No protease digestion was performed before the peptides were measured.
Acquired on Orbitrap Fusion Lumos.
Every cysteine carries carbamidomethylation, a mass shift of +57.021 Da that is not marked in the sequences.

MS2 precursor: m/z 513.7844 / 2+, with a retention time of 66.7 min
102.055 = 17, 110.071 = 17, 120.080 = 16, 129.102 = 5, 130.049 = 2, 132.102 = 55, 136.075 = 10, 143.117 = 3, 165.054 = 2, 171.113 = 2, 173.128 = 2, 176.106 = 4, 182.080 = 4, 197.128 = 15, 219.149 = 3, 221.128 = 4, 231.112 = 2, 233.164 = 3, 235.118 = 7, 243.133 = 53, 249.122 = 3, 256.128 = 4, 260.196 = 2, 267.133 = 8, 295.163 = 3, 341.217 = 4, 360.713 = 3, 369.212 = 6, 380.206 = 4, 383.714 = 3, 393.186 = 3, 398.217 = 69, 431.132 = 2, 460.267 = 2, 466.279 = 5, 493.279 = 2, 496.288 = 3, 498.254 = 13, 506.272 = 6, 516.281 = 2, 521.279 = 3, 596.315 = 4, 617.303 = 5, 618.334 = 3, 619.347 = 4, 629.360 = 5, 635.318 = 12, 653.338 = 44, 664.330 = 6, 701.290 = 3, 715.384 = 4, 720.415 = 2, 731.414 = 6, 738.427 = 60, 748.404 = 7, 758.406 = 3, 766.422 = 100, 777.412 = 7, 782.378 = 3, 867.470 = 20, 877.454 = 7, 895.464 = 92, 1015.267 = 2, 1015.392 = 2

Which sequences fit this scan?
  FLHPTGLEL 0.95

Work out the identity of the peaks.
102.055 (Imm-E), 110.071 (Imm-H), 120.080 (Imm-F), 132.102 (y1), 143.117 (int. GL-28), 171.113 (int. GL), 233.164 (a2), 235.118 (int. HP), 243.133 (y2-18), 256.128 (int. PTG), 369.212 (int. PTGL), 380.206 (b3-18), 383.714 (b7(2+)), 393.186 (int. HPTG), 398.217 (b3), 498.254 (int. PTGLE), 596.315 (b5), 653.338 (b6), 738.427 (a7), 748.404 (b7-18), 766.422 (b7), 867.470 (a8), 877.454 (b8-18), 895.464 (b8)

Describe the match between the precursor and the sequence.
The m/z should be 513.7846 in theory, so the error is -0.3 ppm.